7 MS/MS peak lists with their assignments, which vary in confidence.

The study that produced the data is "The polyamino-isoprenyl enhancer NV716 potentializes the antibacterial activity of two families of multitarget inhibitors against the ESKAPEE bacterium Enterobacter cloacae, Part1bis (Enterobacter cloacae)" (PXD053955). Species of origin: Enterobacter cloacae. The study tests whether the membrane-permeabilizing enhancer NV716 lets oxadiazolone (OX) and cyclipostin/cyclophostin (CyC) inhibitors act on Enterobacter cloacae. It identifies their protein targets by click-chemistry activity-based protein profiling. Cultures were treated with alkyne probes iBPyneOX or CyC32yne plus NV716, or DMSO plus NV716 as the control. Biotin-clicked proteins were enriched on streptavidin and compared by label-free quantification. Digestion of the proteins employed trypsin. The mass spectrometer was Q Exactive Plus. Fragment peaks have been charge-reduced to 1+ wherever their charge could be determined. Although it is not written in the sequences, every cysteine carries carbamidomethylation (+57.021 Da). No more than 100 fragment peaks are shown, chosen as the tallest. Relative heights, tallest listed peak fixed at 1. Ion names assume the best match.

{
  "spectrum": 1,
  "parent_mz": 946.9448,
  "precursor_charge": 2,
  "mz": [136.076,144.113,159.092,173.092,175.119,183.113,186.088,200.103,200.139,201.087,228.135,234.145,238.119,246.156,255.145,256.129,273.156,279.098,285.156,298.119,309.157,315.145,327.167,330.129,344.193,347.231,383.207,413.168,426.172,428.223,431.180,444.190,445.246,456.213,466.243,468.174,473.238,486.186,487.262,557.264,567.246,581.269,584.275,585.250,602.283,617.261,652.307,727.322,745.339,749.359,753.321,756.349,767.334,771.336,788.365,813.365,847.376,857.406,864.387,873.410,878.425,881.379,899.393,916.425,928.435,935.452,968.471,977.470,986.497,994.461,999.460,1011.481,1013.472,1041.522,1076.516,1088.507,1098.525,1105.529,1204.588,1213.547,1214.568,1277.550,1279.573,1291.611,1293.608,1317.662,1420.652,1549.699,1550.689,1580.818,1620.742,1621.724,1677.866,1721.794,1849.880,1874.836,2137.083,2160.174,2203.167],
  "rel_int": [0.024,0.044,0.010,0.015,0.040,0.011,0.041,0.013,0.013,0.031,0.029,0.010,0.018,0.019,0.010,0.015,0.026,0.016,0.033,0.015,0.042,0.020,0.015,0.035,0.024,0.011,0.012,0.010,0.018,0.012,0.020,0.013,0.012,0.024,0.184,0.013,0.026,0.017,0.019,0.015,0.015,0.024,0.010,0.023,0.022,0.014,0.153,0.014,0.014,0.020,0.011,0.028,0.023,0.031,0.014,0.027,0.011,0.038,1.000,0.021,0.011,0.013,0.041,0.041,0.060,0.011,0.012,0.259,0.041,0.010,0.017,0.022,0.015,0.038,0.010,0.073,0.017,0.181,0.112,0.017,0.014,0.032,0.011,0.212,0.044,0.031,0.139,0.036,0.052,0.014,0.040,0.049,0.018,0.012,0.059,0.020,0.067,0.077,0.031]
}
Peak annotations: y(1) +R 175.119, y(2) +A 246.156, y(4) +GY 466.243, y(5) +D 581.269, y(6) +A 652.307, y(7) +D 767.334, y(8) +P 864.387, y(9) +I 977.470, y(10) +Q 1105.529, y(11) +W 1291.611, y(12) +E 1420.652, y(13) +E 1549.699, y(14) +A 1620.742, y(15) +T 1721.794, b(2) +[Carbamyl]-KT 273.156, b(3) +A 344.193, b(4) +E 473.238, b(5) +E 602.283, b(6) +W 788.365, b(7) +Q 916.425, y(10)-NH3 1088.507, b(2)-H2O 255.145, b(2)-NH3 256.129, b(3)-NH3 327.167, b(4)-NH3 456.213, b(5)-H2O 584.275, b(5)-NH3 585.250, b(6)-NH3 771.336, b(7)-NH3 899.393, b(8)-H2O 1011.481, a(1) 144.113, a(4) 445.246, internal-TA 173.092, internal-AE 201.087, internal-WQ 315.145, internal-AEE 330.129, internal-EWQ-H2O 426.172, internal-TAEE 431.180, internal-EWQ 444.190, Imm-Y 136.076, Imm-W 159.092, y(13) isotope 1550.689, y(14) isotope 1621.724
Matches:
1. [Carbamyl]-KTAEEWQIPDADGYAR (favoured)
2. K[Carbamyl]TAEEWQIPDADGYAR (outside chance)
Neutral mass: 1891.875 Da

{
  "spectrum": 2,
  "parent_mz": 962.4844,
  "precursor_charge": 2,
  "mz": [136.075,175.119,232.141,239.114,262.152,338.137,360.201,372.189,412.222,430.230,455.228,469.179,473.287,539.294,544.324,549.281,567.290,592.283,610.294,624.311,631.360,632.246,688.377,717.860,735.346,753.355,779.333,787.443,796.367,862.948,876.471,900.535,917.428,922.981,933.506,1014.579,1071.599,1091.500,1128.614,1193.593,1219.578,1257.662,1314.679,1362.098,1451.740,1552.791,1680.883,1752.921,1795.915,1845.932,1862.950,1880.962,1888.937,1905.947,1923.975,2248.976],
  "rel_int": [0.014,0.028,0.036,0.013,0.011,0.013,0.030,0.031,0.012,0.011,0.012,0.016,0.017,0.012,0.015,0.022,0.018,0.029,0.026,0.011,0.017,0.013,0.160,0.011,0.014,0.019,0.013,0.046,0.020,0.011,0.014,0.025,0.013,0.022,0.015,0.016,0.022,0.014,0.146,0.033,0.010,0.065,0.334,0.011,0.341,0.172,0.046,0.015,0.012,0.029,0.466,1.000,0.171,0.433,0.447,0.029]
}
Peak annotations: y(1) +R 175.119, y(2) +G 232.141, y(3) +Q 360.201, y(4) +L 473.287, y(5) +A 544.324, y(6) +S 631.360, y(7) +G 688.377, y(8) +V 787.443, y(9) +L 900.535, y(10) +N 1014.579, y(11) +G 1071.599, y(12) +G 1128.614, y(13) +E 1257.662, y(14) +G 1314.679, y(16) +TH 1552.791, y(17) +K 1680.883, y(18) 2+ +A 876.471, b(3) +[Carbamyl]-EAK 372.189, b(5) +TH 610.294, b(7) +GE 796.367, b(4)-H2O 455.228, b(5)-H2O 592.283, b(7)-NH3 779.333, b(12)-NH3 1219.578, p 1923.975
Matches:
1. [Carbamyl]-EAKTHGEGGNLVGSALQGR (probable)
Molecular formula: C78H130N28O29
Matched intensity: 39%
Source protein: Orotate phosphoribosyltransferase (pyrE, A0A4Q2E6J4)
Neutral mass: 1922.954 Da

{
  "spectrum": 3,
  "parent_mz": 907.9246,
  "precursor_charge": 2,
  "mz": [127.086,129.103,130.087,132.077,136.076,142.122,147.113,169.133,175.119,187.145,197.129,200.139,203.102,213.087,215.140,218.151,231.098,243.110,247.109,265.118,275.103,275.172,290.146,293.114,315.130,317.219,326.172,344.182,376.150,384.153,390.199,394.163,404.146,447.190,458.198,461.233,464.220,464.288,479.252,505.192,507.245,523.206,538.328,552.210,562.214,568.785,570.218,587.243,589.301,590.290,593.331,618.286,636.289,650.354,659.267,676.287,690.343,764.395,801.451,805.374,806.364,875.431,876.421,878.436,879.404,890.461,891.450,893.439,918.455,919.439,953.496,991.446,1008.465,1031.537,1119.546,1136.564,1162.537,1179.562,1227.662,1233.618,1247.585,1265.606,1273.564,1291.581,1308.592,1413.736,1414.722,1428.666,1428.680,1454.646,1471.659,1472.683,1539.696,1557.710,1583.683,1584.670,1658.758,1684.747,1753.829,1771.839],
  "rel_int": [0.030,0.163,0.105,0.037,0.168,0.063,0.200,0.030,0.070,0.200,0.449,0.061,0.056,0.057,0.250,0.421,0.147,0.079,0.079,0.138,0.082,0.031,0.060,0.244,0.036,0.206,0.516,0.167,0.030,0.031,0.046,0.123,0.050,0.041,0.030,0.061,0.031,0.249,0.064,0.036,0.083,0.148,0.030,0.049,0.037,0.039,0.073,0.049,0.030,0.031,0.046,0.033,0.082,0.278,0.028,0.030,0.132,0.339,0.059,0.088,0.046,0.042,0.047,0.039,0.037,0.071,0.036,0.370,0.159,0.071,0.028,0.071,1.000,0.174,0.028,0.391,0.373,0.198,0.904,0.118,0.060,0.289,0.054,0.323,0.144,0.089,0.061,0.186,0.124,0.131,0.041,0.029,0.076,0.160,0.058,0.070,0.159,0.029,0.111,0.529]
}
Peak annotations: y(1) +K 147.113, y(2) +A 218.151, y(3) +V 317.219, y(4) +F 464.288, y(5) +E 593.331, y(6) +G 650.354, y(7) +N 764.395, y(8) +E 893.439, y(9) +D 1008.465, y(10) +K[Carbamyl] 1179.562, y(10) 2+ 590.290, b(2) +IT 215.140, b(3) +E 344.182, b(4) +Y 507.245, b(5) +E 636.289, b(11) 2+ 676.287, y(1)-H2O 129.103, y(1)-NH3 130.087, y(2)-H2O 200.139, y(8)-H2O 875.431, y(9)-NH3 991.446, y(10)-NH3 1162.537, y(11)-NH3 1291.581, y(12)-NH3 1454.646, y(13)-NH3 1583.683, y(14)-NH3 1684.747, b(2)-H2O 197.129, b(3)-H2O 326.172, a(2) 187.145, a(4) 479.252, internal-TE-CO 203.102, internal-TE-H2O 213.087, internal-TE 231.098, internal-EY-CO 265.118, internal-EY-H2O 275.103, internal-EY 293.114, internal-TEY-H2O 376.150, internal-TEY 394.163, internal-YEK[Carbamyl] 464.220, internal-TEYE 523.206, Imm-Y 136.076, y(13)-NH3 isotope 1584.670
Matches:
1. ITEYEK[Carbamyl]DENGEFVAK (probable)
Molecular formula: C79H119N19O30
Matched intensity: 58%
Source protein: DNA-directed RNA polymerase subunit beta' (rpoC, A0A7H8UAG5)
Neutral mass: 1813.835 Da

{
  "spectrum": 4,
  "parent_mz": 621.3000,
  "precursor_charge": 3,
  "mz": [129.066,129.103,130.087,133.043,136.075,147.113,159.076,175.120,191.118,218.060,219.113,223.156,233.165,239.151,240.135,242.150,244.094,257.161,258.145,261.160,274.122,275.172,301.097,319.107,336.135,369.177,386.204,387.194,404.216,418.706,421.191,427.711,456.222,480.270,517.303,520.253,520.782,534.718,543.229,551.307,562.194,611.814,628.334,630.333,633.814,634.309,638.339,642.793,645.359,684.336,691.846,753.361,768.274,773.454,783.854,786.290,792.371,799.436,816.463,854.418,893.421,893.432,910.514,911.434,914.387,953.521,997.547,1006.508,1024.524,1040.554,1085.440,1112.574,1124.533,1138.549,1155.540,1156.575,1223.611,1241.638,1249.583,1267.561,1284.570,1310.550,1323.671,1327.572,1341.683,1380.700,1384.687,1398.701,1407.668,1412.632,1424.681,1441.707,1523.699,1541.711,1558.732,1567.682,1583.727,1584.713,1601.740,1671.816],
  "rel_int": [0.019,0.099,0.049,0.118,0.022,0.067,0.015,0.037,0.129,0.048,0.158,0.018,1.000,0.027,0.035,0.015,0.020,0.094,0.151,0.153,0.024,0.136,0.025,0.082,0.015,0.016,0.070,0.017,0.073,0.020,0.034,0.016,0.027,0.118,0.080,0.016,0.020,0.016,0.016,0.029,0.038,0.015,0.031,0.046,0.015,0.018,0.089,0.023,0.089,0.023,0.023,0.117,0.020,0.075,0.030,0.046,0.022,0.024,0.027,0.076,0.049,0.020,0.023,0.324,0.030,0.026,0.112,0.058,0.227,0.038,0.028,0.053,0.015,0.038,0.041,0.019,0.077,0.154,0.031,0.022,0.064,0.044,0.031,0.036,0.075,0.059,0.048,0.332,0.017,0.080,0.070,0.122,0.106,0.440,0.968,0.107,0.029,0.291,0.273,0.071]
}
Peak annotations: y(1) +K 147.113, y(2) +Q 275.172, y(3) +E 404.216, y(4) +L 517.303, y(5) +Q 645.359, y(6) +K[Carbamyl] 816.463, y(7) +H 953.521, y(8) +S 1040.554, y(8) 2+ 520.782, y(11) +TQD 1384.687, y(12) +G 1441.707, y(13) +C 1601.740, b(2) +FI 261.160, b(3) +C 421.191, y(1)-H2O 129.103, y(1)-NH3 130.087, y(2)-H2O 257.161, y(2)-NH3 258.145, y(3)-H2O 386.204, y(3)-NH3 387.194, y(5)-NH3 628.334, y(6)-NH3 799.436, y(9)-NH3 1138.549, y(10)-NH3 2+ 633.814, y(11)-NH3 2+ 684.336, y(12)-NH3 1424.681, y(13)-H2O 1583.727, y(13)-NH3 1584.713, y(13)-H2O 2+ 792.371, a(2) 233.165, internal-CGT-H2O 301.097, internal-CGT 319.107, Imm-C(cam) 133.043, y(10)-NH3 2+ isotope 634.309
Matches:
1. FICGTQDSHK[Carbamyl]QLEQK (probable)
Molecular formula: C78H124N24O27S
Matched intensity: 40%
Source protein: 2-amino-3-ketobutyrate coenzyme A ligase (kbl, A0A330GF76)
Neutral mass: 1860.878 Da

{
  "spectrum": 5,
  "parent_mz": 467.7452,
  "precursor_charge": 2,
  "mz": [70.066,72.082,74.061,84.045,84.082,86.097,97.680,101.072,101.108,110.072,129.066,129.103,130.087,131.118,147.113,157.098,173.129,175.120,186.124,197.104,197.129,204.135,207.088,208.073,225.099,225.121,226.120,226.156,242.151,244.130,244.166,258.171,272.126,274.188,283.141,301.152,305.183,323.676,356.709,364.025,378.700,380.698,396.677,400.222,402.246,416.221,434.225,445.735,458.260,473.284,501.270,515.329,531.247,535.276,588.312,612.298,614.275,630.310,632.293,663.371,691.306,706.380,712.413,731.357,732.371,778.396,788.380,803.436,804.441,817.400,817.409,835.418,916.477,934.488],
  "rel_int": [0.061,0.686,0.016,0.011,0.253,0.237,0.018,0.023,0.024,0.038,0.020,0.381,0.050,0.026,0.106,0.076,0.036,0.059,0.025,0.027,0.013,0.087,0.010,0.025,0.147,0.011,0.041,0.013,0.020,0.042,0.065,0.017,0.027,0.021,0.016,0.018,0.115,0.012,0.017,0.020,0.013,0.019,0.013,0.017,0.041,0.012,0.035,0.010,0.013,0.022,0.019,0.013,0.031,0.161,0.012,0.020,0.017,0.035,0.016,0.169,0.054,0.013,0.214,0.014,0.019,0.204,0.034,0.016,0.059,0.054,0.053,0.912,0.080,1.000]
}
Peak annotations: y(1) +K 147.113, y(2) +G 204.135, y(3) +T 305.183, y(4) +E 434.225, y(5) +T 535.276, y(6) +K 663.371, y(7) +D 778.396, y(8) +G 835.418, b(2) +VG 157.098, b(3) +D 272.126, b(4) +K 400.222, b(5) +T 501.270, b(6) +E 630.310, b(7) +T 731.357, b(8) +G 788.380, y(1)-NH3 130.087, y(2)-H2O 186.124, y(4)-H2O 416.221, y(6)-NH3 2+ 323.676, y(7)-H2O 2+ 380.698, y(8)-H2O 817.409, b(6)-H2O 612.298, a(2) 129.103, a(3) 244.130, p 934.488, internal-GDK 301.152, Imm-V 72.082, Imm-T 74.061, Imm-E-H2O 84.045, Imm-K-NH3 84.082, Imm-K 101.108
Matches:
1. VGDKTETGK (secure)
Molecular formula: C38H67N11O16
Matched intensity: 73%
Neutral mass: 933.476 Da

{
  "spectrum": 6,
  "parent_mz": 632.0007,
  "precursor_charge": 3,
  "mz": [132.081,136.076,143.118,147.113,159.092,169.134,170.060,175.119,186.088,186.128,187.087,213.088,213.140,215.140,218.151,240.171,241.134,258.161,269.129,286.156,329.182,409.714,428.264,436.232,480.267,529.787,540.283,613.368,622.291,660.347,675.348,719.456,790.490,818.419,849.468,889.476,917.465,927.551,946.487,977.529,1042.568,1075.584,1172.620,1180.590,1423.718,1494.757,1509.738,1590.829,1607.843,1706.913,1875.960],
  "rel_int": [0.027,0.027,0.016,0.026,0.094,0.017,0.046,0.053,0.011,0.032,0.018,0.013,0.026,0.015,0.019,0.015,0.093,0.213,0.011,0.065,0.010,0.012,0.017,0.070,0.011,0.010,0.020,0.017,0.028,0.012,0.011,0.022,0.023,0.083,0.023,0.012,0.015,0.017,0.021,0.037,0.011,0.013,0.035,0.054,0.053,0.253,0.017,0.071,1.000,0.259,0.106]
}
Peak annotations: y(1) +R 175.119, y(3) +NF 436.232, y(5) +AD 622.291, y(7) +PV 818.419, y(7) 2+ 409.714, y(9) +GA 946.487, y(11) +PH 1180.590, y(13) +SR 1423.718, y(14) +A 1494.757, y(15) +L 1607.843, y(16) +V 1706.913, b(2) +WV 286.156, b(10) 1075.584, y(15)-NH3 1590.829, b(10)-NH3 2+ 529.787, a(2) 258.161, internal-LASR 428.264, Imm-W 159.092
Matches:
1. WVLASRPHGAPVADNFR as its M+1 isotope (secure)
Molecular formula: C86H129N27O22
Matched intensity: 74%
Neutral mass: 1892.980 Da (M+1 peak)

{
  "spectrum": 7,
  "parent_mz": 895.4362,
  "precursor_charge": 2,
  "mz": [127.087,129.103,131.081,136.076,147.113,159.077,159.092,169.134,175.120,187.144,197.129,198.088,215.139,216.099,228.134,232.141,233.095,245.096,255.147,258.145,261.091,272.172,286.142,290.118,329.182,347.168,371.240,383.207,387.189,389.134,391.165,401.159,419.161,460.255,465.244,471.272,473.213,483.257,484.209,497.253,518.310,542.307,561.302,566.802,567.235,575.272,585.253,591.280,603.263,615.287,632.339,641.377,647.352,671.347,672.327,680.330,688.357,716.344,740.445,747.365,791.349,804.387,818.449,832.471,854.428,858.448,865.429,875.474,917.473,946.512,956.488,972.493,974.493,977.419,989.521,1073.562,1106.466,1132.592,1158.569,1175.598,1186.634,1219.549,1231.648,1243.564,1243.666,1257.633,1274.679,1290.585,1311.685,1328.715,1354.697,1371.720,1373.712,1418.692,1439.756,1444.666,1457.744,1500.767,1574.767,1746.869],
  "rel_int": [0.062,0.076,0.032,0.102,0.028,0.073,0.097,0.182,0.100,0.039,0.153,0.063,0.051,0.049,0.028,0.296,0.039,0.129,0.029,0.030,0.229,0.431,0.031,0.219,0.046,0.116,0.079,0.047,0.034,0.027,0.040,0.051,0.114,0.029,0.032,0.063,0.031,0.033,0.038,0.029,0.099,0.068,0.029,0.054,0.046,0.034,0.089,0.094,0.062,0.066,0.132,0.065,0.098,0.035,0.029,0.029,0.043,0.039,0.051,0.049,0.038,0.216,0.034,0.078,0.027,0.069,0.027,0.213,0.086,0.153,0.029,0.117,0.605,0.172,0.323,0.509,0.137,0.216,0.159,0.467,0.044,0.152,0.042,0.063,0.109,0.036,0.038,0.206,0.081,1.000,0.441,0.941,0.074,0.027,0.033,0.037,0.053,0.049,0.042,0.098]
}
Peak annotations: y(1) +R 175.120, y(2) +P 272.172, y(3) +V 371.240, y(4) +F 518.310, y(5) +E 647.352, y(6) +K[Carbamyl] 818.449, y(7) +G 875.474, y(8) +N 989.521, y(9) +W 1175.598, y(10) +V 1274.679, y(11) +P 1371.720, y(12) +E 1500.767, b(2) +SA 159.077, b(3) +M 290.118, b(4) +E 419.161, b(6) +PV 615.287, y(2)-NH3 255.147, y(7)-NH3 858.448, y(8)-NH3 972.493, y(9)-NH3 1158.569, y(10)-NH3 1257.633, y(11)-NH3 1354.697, a(2) 131.081, a(4) 391.165, internal-PVW 383.207, internal-PVWN 497.253, Imm-W 159.092
Matches:
1. SAMEPVWNGK[Carbamyl]EFVPR (probable)
Molecular formula: C80H120N22O23S
Matched intensity: 38%
Neutral mass: 1788.858 Da